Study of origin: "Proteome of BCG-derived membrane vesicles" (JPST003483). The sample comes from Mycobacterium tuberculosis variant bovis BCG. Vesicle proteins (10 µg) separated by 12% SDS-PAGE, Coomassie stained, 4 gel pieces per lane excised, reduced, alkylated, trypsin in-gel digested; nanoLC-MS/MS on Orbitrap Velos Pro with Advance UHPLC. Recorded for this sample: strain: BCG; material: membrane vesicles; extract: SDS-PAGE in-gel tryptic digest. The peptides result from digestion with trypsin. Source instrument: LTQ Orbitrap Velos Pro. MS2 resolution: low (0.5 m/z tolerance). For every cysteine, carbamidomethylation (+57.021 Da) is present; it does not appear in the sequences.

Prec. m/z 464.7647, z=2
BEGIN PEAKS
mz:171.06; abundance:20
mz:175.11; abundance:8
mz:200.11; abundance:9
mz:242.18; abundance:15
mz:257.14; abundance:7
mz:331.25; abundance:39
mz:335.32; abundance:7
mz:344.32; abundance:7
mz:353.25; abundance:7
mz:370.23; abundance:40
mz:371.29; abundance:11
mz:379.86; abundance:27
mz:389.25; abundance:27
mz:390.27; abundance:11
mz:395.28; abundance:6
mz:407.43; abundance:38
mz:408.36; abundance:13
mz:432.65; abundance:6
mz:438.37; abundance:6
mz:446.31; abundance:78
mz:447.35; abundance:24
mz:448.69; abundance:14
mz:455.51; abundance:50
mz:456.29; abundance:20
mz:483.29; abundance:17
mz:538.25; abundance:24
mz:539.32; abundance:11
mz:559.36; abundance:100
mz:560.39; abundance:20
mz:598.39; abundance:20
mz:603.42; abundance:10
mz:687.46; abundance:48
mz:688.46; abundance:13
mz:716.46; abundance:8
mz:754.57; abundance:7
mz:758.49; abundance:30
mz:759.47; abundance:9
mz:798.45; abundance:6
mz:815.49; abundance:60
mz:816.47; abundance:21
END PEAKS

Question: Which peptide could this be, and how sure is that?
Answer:
1) IGAQIDGVR	0.99

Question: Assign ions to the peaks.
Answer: 175.11 y1, 331.25 y3, 446.31 y4, 559.36 y5, 687.46 y6, 344.32 y6²⁺, 758.49 y7, 379.86 y7²⁺, 815.49 y8, 171.06 b2, 242.18 b3, 370.23 b4, 483.29 b5, 598.39 b6, 754.57 b8, 257.14 y2-NH3, 335.32 y6-H2O²⁺, 798.45 y8-NH3, 353.25 b4-NH3, 455.51 precursor-H2O²⁺, 371.29 b4 13C, 447.35 y4 13C, 560.39 y5 13C, 688.46 y6 13C, 759.47 y7 13C, 816.47 y8 13C

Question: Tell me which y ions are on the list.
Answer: y1, y3, y4, y5, y6, y7 and y8.

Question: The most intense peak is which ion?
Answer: Ion y5 is the peak at m/z 559.36: the last 5 residues (IDGVR), charge 1+.